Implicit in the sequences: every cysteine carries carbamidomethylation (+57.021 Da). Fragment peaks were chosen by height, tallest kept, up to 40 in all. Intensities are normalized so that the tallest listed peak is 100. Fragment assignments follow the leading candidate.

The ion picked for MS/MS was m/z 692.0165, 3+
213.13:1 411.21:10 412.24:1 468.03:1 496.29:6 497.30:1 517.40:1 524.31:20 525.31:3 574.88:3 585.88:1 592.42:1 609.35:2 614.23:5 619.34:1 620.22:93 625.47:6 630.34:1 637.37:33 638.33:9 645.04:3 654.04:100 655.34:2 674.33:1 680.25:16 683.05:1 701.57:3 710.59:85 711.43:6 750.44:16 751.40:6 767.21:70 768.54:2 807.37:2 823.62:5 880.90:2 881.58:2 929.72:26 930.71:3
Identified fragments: y5 at 609.35, y10^2+ at 574.88, y11^2+ at 625.47, y12^2+ at 654.04, y13^2+ at 710.59, y14^2+ at 767.21, y15^2+ at 823.62, y17^2+ at 929.72, y17^3+ at 620.22, b6 at 655.34, y12-18^2+ at 645.04, y13-18^2+ at 701.57, b4-18 at 411.21, b5-18 at 524.31, b6-18 at 637.37, b7-18 at 750.44, b8-18 at 807.37, b4-18 13C at 412.24, b5-18 13C at 525.31, b6-18 13C at 638.33, b7-18 13C at 751.40
Hits: {"ESPDLLIGTDVSTHSDFLK": "confident, 99%"}
PTMs: none | Molecular formula: C91H144N22O33 | Theoretical neutral mass: 2073.0266 Da | Intensity explained: 90% | From protein: glycerophosphodiester phosphodiesterase (KP509_08G056600, A0A8T2UE80) | Protein positions: 455-473 | Taxon: Ceratopteris richardii | Precursor neutral mass: 2073.028 Da

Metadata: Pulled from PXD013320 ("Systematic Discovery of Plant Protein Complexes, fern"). Sample: Ceratopteris richardii. Experimental condition: run type: fraction series; material: frond extract; extract: native extract, size exclusion chromatography. The protease used was trypsin. The measurements were made on Orbitrap Fusion. Fragment m/z values are accurate only to about 0.5.